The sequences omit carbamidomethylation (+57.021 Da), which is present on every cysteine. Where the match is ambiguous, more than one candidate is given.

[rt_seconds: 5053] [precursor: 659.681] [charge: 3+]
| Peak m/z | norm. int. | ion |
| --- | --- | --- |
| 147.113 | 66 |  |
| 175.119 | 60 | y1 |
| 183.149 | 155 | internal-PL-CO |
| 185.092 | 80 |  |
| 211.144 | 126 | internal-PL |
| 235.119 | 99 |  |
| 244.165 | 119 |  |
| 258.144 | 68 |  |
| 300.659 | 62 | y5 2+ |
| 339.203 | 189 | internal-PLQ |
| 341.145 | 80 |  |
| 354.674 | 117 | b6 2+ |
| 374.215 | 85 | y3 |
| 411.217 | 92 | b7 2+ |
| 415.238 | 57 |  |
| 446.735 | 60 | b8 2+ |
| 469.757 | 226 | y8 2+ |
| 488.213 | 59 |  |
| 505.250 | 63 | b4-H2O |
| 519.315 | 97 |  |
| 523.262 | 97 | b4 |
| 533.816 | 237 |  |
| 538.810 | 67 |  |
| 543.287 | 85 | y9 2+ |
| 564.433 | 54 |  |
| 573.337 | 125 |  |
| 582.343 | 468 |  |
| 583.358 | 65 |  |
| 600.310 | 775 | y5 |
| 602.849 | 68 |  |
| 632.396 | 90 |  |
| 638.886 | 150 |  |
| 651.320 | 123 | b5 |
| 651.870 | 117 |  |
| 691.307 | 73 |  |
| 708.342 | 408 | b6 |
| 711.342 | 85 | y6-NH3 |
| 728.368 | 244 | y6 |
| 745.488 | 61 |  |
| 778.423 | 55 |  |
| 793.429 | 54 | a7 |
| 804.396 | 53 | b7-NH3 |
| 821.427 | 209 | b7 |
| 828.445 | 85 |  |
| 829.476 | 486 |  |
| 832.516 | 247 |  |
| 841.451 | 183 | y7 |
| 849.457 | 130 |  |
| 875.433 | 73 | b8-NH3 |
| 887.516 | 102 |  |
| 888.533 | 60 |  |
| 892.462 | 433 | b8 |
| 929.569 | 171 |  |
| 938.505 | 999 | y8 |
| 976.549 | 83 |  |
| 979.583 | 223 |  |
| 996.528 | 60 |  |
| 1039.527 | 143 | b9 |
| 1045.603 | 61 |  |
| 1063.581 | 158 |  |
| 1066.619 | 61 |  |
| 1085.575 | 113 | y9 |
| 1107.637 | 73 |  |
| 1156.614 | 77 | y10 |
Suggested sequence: (carb)-HQTLQGLAFPLQPEAQR - 99%
Modified residues: carbamylation on the N-terminus | Formula: C87H137N27O26 | Monoisotopic mass: 1976.0228 Da | Explained intensity: 55%

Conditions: Organism of origin: Homo sapiens. Experimental condition: strain: NB4; material: cells; medium: RPMI-1640; method: label-free nanoLC-MS/MS, Q Exactive, Top10 HCD. The sample was digested using trypsin. The experiment used HCD for fragmentation.